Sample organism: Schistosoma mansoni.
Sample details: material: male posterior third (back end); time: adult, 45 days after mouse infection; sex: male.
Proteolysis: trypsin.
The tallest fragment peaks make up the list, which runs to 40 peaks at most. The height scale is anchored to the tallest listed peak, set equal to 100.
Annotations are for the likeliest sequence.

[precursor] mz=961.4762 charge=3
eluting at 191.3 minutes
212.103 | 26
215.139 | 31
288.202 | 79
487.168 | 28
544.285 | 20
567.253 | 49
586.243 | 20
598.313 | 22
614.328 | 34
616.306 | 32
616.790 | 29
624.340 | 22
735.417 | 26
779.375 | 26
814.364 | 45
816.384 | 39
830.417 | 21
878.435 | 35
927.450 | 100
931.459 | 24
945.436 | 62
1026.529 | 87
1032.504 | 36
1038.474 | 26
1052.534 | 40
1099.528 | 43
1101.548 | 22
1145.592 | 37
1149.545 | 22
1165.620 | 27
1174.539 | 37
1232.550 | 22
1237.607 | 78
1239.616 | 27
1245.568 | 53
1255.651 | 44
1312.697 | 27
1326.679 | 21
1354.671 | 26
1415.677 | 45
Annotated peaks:
mz,ion
288.202,y2 +LR
614.328,y5 +NPD
816.384,y7 +SD
945.436,y8 +E
1174.539,y10 +TQ
1245.568,y11 +A
1415.677,y13 +GL
814.364,b7
927.450,b8 +L
1026.529,b9 +V
1255.651,b11 +QT
1354.671,b12 +V
1237.607,b11-H2O
212.103,int(NP)
Likeliest peptide: RPSDTQELVQTVLGLATQESDNPDLR (0.90)
Modifications: none
Formula: C120H200N36O46
Theoretical neutral mass: 2881.4417 Da
Explained intensity: 51%
Cleavages seen: 12 of 25
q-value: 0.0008
Source protein: AP complex subunit beta (A0A3Q0KED0)
Location: 525-550
Order not shown by the fragments: R1-E7, Q10-T11, G14-L15, T17-Q18, S20-D21, N22-D24, L25-R26